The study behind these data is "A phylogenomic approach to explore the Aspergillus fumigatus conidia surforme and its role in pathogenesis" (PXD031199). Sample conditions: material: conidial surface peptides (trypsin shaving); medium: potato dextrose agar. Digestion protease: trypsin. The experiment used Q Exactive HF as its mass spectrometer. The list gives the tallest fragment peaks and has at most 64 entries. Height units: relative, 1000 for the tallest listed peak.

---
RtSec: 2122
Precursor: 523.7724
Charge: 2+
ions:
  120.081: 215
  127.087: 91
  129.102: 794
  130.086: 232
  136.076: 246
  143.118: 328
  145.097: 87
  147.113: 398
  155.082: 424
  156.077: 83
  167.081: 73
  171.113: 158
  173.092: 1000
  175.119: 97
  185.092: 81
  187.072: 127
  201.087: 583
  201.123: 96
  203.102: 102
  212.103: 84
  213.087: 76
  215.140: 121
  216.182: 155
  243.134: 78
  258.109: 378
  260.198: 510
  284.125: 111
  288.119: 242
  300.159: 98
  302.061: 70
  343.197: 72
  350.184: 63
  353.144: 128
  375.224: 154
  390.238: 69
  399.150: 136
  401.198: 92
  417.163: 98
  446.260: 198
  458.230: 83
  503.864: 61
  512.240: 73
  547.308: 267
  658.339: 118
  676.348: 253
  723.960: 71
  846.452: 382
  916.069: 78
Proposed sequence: AEGLETADLK - very high, 99%
PTMs: none
Molecular formula: C44H75N11O18
Theoretical neutral mass: 1045.5292 Da
Error: +1.0 ppm
Stretches of unproven order: A1-E2
Labelled peaks:
m/z 129.102: y1-H2O
m/z 130.086: y1-NH3
m/z 143.118: int(GL-CO)
m/z 147.113: y1
m/z 171.113: int(GL)
m/z 173.092: a2
m/z 187.072: int(EG)
m/z 201.087: b2
m/z 215.140: int(LE-CO)
m/z 243.134: int(LE)
m/z 258.109: b3
m/z 260.198: y2
m/z 288.119: int(TAD)
m/z 375.224: y3
m/z 417.163: int(ETAD)
m/z 446.260: y4
m/z 547.308: y5
m/z 658.339: y6-H2O
m/z 676.348: y6
m/z 846.452: y8